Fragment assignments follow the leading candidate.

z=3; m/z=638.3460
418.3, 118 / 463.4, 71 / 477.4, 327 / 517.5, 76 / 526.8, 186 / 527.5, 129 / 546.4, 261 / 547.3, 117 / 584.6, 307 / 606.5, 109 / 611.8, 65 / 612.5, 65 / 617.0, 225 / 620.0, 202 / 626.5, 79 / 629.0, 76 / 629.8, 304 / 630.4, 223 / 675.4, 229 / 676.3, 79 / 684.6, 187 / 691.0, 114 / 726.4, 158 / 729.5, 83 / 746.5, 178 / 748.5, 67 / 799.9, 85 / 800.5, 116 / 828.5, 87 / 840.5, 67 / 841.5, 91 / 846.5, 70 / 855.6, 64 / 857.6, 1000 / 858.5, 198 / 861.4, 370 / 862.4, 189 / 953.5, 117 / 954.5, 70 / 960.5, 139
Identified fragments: 418.3: y4+, 546.4: y6+, 675.4: y7+, 746.5: y8+, 861.4: y9+, 960.5: y10+, 840.5: b8+, 953.5: b9+, 477.4: b9++, 526.8: b10++, 584.6: b11++, 620.0: b12++, 684.6: b13++, 748.5: b15++, 855.6: b17++, 846.5: b17-H2O++, 547.3: y6+ iso1, 676.3: y7+ iso1, 862.4: y9+ iso1, 954.5: b9+ iso1
Match: TPVREGAEIVDAEGATIGK - 99%
PTMs: none
Precursor mass error: +13.6 ppm
Backbone bonds with an ion: 8 of 18
Order not fixed by the main ion series: T1-E8, G14-A15, T16-I17, G18-K19

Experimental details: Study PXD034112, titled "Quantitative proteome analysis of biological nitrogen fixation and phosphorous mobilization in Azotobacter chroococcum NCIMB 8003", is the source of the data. Conditions of this sample: organism: Azotobacter chroococcum; strain: NCIMB 8003; material: cells. The digesting enzyme was trypsin. Fragmentation: CID; instrument: Orbitrap Fusion. Fragments were measured at unit resolution, so match them within 0.5 m/z.